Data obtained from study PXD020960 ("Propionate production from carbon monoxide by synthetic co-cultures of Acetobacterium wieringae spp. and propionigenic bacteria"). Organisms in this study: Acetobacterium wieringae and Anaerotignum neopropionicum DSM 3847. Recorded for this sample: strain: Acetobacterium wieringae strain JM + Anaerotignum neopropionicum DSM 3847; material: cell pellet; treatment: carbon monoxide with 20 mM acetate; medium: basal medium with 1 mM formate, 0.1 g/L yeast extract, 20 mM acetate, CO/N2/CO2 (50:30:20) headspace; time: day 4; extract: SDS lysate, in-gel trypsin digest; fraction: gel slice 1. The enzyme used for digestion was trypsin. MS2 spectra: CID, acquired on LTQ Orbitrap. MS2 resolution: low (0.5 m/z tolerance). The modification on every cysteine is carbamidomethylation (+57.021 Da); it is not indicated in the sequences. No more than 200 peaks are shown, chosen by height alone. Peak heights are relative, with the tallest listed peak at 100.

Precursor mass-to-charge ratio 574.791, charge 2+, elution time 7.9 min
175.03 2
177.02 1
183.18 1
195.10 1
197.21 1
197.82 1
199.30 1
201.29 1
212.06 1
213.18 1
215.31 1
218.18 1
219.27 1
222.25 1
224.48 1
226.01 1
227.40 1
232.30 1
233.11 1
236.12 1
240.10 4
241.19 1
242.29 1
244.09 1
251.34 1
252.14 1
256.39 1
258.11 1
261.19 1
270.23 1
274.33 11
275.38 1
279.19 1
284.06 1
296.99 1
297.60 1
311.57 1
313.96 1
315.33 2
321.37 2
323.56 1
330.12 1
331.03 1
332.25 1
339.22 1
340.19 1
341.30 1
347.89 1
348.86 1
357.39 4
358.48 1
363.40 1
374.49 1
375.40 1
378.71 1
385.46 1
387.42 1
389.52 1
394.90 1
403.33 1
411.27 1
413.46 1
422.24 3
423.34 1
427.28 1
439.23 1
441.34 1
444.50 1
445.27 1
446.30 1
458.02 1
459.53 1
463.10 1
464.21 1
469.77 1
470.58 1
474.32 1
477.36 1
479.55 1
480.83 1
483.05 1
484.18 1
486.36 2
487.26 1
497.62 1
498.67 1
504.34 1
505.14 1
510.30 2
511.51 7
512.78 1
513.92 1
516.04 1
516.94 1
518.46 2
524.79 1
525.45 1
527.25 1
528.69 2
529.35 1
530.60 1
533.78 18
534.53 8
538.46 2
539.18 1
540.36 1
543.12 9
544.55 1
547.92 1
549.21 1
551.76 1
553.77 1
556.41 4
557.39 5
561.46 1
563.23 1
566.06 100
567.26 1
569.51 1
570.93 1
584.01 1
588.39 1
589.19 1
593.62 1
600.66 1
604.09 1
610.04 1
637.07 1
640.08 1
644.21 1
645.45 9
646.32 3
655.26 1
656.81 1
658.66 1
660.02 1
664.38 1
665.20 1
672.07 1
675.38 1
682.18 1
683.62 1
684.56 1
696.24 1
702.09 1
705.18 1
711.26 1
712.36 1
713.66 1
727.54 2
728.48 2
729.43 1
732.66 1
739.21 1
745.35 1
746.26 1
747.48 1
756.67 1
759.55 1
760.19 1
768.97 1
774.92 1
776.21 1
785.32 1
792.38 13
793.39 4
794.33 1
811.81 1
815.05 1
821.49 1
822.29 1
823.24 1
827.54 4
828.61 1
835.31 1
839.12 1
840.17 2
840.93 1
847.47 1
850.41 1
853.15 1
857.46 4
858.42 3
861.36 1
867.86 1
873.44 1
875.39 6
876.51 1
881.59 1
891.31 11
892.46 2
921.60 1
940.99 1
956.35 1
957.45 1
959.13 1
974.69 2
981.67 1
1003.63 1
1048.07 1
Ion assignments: b2-18 = 240.10, y2 = 274.33, b3 = 357.39, b3 M+1 = 358.48, b5-18 = 543.12, precursor-18^2 = 566.06, y6 = 645.45, y6 M+1 = 646.32, b7-18 = 728.48, b7-18 M+1 = 729.43, y7 = 792.38, y7 M+1 = 793.39, b8-18 = 857.46, b8 = 875.39, b8 M+1 = 876.51, y8 = 891.31, y8 M+1 = 892.46
Top hit: EKVM(ox)GNAEVR (prob. 99%)
Mods: oxidation on M4; Elemental formula: C46H81N15O17S; Theoretical neutral mass: 1147.5656 Da; Explained intensity: 56%; Protein match: Translation initiation factor IF-2 (infB, A0ABY6HJ70); Residues: 640-649; Species: Acetobacterium wieringae; Order not shown by the fragments: E1-K2, G5-E8, V9-R10